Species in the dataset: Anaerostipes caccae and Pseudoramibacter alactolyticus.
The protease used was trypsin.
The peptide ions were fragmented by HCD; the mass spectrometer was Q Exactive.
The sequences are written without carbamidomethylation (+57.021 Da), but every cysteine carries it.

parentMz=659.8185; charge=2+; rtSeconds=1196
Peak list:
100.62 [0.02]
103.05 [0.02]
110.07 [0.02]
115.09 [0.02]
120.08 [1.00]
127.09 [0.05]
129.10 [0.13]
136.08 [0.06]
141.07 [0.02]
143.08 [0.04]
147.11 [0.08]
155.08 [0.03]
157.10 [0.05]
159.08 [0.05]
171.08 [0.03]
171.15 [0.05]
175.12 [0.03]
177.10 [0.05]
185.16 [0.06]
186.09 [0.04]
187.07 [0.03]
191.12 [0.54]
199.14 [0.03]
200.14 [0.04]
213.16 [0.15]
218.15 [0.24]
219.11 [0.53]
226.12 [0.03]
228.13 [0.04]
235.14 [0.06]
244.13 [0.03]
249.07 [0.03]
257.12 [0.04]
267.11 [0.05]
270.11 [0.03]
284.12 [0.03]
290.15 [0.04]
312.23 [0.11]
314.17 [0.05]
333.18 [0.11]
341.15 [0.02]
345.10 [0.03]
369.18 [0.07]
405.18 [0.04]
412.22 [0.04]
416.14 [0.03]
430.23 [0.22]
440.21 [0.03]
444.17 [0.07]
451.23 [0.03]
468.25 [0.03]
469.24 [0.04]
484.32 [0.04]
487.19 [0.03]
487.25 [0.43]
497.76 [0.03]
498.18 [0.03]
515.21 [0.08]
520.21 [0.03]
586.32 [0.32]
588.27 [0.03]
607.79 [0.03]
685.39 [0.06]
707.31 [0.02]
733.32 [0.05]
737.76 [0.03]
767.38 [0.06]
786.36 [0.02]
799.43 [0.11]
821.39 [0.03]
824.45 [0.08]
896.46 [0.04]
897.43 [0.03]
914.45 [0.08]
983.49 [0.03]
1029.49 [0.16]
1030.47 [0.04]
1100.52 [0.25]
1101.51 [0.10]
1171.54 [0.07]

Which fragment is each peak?
115.09 int(AA-CO)
120.08 immonium F
127.09 int(GP-CO)
129.10 y1-H2O
143.08 int(AA)
147.11 y1
155.08 int(GP)
157.10 int(VG)
159.08 int(AD-CO)
171.15 int(VV-CO)
187.07 int(AD)
191.12 a2
199.14 int(VV)
200.14 y2-H2O
218.15 y2
219.11 b2
270.11 int(GPN(deam))
284.12 int(PN(deam)A)
290.15 b3
333.18 y3
341.15 int(GPN(deam)A)
345.10 int(DDN)
369.18 int(VGPN(deam))
405.18 b4
412.22 y4-H2O
416.14 int(ADDN)
430.23 y4
487.25 y5
520.21 b5
586.32 y6
685.39 y7
733.32 b7
799.43 y8
896.46 y9-H2O
897.43 y9-NH3
914.45 y9
1029.49 y10
1100.52 y11

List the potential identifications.
FAADDNVVGPN(deam)AK
Confidence: almost certain, 99%
Could also be: n/a

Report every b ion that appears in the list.
b2, b3, b4, b5 and b7.

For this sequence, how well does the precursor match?
By calculation the m/z is 659.8173, which means an error of +1.8 ppm.

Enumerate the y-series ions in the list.
y1, y2, y3, y4, y5, y6, y7, y8, y9, y10 and y11.

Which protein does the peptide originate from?
Phosphoglycerate kinase (pgk, B0MGD2, Anaerostipes caccae), residues 91 to 103.